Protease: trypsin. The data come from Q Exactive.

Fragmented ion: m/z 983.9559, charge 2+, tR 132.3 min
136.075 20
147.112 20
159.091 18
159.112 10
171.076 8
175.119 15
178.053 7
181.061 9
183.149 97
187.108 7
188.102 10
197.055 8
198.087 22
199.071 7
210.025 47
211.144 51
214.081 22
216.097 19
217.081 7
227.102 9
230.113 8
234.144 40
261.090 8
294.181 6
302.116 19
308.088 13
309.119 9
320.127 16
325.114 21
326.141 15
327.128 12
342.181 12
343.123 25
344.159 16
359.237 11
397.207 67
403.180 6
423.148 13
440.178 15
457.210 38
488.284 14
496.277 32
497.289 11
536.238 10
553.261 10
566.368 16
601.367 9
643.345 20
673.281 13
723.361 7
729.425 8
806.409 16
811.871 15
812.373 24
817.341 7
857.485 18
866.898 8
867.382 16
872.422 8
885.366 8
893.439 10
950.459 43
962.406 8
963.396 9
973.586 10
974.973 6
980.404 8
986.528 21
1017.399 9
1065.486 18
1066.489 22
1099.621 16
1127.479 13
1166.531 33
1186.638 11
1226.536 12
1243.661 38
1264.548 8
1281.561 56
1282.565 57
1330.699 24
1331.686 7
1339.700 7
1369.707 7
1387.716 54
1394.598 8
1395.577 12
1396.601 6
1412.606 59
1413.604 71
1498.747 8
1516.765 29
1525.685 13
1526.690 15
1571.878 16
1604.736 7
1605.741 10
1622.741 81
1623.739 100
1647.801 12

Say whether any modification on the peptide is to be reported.
No reportable modification.

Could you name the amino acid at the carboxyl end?
R (arginine).

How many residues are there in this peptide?
18 residues.

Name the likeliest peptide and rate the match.
TSMMEGSGSLEQQLEALR 0.90

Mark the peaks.
y1: 175.12
y3: 359.24
y4: 488.28
y5: 601.37
y6: 729.43
y7: 857.49
y8: 986.53
y9: 1099.62
y10: 1186.64
y11: 1243.66
y12: 1330.70
y13: 1387.72
y14: 1516.77
y15: 1647.80
b3: 320.13
y13-H2O: 1369.71
y14-H2O: 1498.75
b2-H2O: 171.08
b3-H2O: 302.12
b10-H2O: 963.40

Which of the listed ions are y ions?
y1, y3, y4, y5, y6, y7, y8, y9, y10, y11, y12, y13, y14 and y15.

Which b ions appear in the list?
b3.

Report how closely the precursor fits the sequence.
Using the theoretical m/z of 983.9641, one obtains an error of -8.3 ppm.